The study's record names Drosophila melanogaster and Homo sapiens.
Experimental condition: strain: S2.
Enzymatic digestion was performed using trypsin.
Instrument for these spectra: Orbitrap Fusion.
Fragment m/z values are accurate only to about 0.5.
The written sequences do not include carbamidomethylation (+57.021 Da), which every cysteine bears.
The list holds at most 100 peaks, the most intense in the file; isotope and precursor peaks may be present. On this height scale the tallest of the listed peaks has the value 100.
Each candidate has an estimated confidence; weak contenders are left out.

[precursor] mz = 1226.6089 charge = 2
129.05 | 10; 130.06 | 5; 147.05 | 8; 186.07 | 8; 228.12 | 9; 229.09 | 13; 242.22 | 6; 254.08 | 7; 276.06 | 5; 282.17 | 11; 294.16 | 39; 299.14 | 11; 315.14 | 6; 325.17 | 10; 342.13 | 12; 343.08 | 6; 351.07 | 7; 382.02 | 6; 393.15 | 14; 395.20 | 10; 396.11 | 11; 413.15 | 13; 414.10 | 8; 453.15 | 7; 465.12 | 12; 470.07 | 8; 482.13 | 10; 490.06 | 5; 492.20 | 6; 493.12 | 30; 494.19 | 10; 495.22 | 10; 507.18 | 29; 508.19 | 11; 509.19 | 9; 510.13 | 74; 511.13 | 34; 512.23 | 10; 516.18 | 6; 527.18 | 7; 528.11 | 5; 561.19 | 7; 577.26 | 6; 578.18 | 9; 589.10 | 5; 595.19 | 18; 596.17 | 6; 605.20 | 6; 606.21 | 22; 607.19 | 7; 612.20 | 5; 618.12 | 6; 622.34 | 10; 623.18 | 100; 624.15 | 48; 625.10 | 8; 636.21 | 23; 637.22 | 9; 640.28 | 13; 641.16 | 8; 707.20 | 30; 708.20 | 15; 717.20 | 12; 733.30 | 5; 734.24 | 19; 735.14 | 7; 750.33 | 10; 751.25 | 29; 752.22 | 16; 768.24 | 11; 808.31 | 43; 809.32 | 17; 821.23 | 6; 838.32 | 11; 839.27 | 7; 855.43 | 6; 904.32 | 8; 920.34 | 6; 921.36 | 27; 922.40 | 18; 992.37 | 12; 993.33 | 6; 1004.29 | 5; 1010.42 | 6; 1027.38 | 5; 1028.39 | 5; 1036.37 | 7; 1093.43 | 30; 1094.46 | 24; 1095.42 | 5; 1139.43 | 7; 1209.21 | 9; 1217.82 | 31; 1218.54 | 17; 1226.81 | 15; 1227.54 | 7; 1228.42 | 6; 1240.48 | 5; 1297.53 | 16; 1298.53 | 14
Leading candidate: QGLNNLQSTAQGFGDITAENVFK
Estimated probability: 0.99
Modified residues: none
Chemical formula: C106H166N30O37
Monoisotopic mass: 2451.2030 Da
Precursor error: +0.1 ppm
Share of listed intensity explained: 64%
Cleavages seen: 20 of 22
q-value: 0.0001
Organism: Drosophila melanogaster
Measured neutral mass: 2451.203 Da
Residues the ladder does not order: Q1-G2, T9-A10
Fragment ions: 147.05 y1, 294.16 y2, 393.15 y3, 507.18 y4, 636.21 y5, 707.20 y6, 808.31 y7, 921.36 y8, 1036.37 y9, 1093.43 y10, 1240.48 y11, 1297.53 y12, 186.07 b2, 299.14 b3, 413.15 b4, 527.18 b5, 640.28 b6, 768.24 b7, 855.43 b8, 1027.38 b10, 129.05 y1-H2O, 276.06 y2-H2O, 618.12 y5-H2O, 904.32 y8-NH3, 282.17 b3-NH3, 396.11 b4-NH3, 510.13 b5-NH3, 623.18 b6-NH3, 750.33 b7-H2O, 751.25 b7-NH3, 838.32 b8-NH3, 1010.42 b10-NH3, 612.20 a6, 1217.82 p-H2O 2+, 508.19 y4 M+1, 511.13 b5-NH3 M+1, 624.15 b6-NH3 M+1, 637.22 y5 M+1, 708.20 y6 M+1, 752.22 b7-NH3 M+1, 809.32 y7 M+1, 839.27 b8-NH3 M+1, 922.40 y8 M+1, 1094.46 y10 M+1, 1298.53 y12 M+1